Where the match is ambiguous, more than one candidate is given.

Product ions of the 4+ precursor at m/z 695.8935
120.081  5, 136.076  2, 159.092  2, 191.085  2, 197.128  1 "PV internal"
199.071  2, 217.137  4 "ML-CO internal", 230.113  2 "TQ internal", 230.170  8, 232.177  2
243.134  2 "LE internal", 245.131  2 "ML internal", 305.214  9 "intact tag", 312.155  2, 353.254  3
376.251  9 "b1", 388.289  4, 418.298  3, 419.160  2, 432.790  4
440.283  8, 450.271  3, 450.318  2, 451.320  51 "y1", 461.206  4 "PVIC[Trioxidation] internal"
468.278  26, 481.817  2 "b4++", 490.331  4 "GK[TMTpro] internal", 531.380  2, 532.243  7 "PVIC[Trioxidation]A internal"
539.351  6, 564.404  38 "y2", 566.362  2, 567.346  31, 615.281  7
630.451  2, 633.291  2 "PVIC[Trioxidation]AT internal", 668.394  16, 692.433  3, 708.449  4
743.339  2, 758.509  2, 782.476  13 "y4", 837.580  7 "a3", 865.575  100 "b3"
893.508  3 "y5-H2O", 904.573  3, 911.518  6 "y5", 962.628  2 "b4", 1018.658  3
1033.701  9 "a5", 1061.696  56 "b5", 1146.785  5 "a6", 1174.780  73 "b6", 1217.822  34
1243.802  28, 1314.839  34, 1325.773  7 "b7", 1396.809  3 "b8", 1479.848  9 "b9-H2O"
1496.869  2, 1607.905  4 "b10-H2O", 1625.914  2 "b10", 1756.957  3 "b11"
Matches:
  [TMTpro]-AGK[TMTpro]PVIC[Trioxidation]ATQMLESMIK[TMTpro] (90%)
Modified residues: a TMTpro tag on the N-terminus, a TMTpro tag on K3, trioxidation on C7 and a TMTpro tag on K17 | Elemental formula: C102[13C]21H213N23[15N]6O35S3 | Monoisotopic mass: 2779.5468 Da | Intensity explained: 63% | Bond coverage: 13 of 16 | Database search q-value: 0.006 | Neutral mass: 2779.545 Da | Order taken from the database: G2-K3, T9-Q10, S14-M15

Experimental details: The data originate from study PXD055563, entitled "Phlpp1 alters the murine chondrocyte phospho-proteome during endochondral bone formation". The sample is from Mus musculus. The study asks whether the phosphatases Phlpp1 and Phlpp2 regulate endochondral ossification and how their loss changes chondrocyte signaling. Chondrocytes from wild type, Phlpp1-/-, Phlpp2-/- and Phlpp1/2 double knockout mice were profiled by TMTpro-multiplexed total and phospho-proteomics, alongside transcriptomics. Conditions of this sample: material: chondrocytes; extract: total protein (unenriched); fraction: 08. Enzyme used for proteolysis: trypsin. Acquisition instrument: Orbitrap Fusion Lumos.